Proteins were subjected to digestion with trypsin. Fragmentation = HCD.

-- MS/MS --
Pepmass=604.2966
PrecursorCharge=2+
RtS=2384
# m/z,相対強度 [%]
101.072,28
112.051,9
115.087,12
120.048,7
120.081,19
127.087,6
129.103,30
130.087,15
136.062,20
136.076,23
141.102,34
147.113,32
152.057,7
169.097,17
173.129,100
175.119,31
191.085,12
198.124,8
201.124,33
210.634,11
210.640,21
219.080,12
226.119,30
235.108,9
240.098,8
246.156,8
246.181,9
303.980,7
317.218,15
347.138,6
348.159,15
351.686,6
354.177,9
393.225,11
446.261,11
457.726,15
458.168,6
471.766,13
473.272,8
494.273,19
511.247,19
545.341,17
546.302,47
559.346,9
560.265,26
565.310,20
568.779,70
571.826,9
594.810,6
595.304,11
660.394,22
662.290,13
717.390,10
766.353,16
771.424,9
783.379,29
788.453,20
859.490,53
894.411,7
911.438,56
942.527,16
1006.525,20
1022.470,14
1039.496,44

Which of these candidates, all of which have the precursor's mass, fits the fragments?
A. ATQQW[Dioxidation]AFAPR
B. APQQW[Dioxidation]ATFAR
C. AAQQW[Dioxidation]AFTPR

B

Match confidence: 90%
Assignments: y1 +R = 175.12; y2 +A = 246.16; y3 +F = 393.23; y4 +T = 494.27; y5 +A = 565.31; y6 +W[Dioxidation] = 783.38; y7 +Q = 911.44; y8 +Q = 1039.50; y9++ +P = 568.78; b2 +AP = 169.10; y6-NH3 = 766.35; y7-NH3 = 894.41; y8-NH3 = 1022.47; y8-H2O++ = 511.25; y9-NH3++ = 560.27; a2 = 141.10; int. PQQ = 354.18; imm(Q) = 101.07; imm(F) = 120.08